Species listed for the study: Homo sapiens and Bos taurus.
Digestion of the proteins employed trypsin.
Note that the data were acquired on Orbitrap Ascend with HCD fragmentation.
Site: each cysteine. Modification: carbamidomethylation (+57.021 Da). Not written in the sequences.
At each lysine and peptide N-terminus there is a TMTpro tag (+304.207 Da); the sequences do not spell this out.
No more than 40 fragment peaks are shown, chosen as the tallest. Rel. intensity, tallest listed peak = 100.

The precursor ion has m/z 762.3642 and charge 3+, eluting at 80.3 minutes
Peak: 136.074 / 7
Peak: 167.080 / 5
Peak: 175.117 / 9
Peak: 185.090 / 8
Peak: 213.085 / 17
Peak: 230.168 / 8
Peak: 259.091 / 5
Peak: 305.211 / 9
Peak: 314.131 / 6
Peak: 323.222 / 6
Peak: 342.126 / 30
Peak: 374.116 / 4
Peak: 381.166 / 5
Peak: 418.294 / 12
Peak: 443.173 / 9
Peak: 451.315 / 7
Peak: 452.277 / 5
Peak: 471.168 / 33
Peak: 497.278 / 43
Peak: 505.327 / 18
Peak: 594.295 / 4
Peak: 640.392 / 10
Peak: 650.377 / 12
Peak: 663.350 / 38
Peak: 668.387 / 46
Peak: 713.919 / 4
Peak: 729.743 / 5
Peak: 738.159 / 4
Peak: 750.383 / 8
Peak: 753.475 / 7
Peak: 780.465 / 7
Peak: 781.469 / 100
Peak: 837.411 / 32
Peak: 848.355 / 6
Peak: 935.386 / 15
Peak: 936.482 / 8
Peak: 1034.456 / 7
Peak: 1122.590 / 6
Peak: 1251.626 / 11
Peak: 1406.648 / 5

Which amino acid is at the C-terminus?
Arginine, symbol R.

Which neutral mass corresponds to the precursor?
It is 2284.071 Da, since (m/z − 1.00728) × 3 gives that value.

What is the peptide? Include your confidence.
#1 ISYIPDEEVSSPS[Phospho]PPQR 99%

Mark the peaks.
175.117 → y1
497.278 → y4
381.166 → y6 2+
848.355 → y7
935.386 → y8
1034.456 → y9
418.294 → b1
505.327 → b2
668.387 → b3
781.469 → b4
1122.590 → b7
1251.626 → b8
663.350 → y6-H3PO4
750.383 → y7-H3PO4
837.411 → y8-H3PO4
936.482 → y9-H3PO4
1406.648 → y13-H3PO4
650.377 → b3-H2O
640.392 → a3
753.475 → a4
167.080 → SP-H2O internal
185.090 → SP internal
213.085 → PD internal
259.091 → EE internal
342.126 → PDE internal
374.116 → DEE internal
471.168 → PDEE internal
136.074 → Imm-Y
305.211 → cleaved tag